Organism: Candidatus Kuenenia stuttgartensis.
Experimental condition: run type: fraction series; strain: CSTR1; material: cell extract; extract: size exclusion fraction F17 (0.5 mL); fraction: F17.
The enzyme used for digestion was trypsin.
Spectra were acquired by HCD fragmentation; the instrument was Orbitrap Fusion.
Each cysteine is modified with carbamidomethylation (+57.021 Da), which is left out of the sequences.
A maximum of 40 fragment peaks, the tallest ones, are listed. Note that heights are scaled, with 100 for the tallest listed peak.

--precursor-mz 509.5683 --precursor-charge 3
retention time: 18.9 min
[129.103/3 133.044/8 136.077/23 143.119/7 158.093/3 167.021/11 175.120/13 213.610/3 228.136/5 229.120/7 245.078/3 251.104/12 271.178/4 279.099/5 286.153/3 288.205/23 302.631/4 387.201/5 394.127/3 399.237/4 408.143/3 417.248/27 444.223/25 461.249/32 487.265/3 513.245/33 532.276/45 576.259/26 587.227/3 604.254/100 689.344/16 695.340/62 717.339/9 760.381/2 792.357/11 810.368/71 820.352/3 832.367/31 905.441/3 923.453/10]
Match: RETGCIDYDELR (near certain, 99%)
Molecular formula: C62H99N19O24S; Monoisotopic mass: 1525.6831 Da; Matched intensity: 85%; Protein's organism: Kuenenia stuttgartiensis; Precursor neutral mass: 1525.683 Da; Order taken from the database: R1-E2
Fragment ions:
[129.103/3(?) 133.044/8(imm(C(cam))) 136.077/23(imm(Y)) 143.119/7(?) 158.093/3(y1-NH3) 167.021/11(?) 175.120/13(y1) 213.610/3(b4-H2O++) 228.136/5(?) 229.120/7(int ID) 245.078/3(int DE) 251.104/12(int DY-CO) 271.178/4(y2-NH3) 279.099/5(int DY) 286.153/3(b2) 288.205/23(y2) 302.631/4(b5++) 387.201/5(b3) 394.127/3(int DYD) 399.237/4(y3-H2O) 408.143/3(int YDE) 417.248/27(y3) 444.223/25(b4) 461.249/32(?) 487.265/3(?) 513.245/33(?) 532.276/45(y4) 576.259/26(a5) 587.227/3(b5-NH3) 604.254/100(b5) 689.344/16(a6) 695.340/62(y5) 717.339/9(b6) 760.381/2(?) 792.357/11(y6-H2O) 810.368/71(y6) 820.352/3(?) 832.367/31(b7) 905.441/3(y7-H2O) 923.453/10(y7)]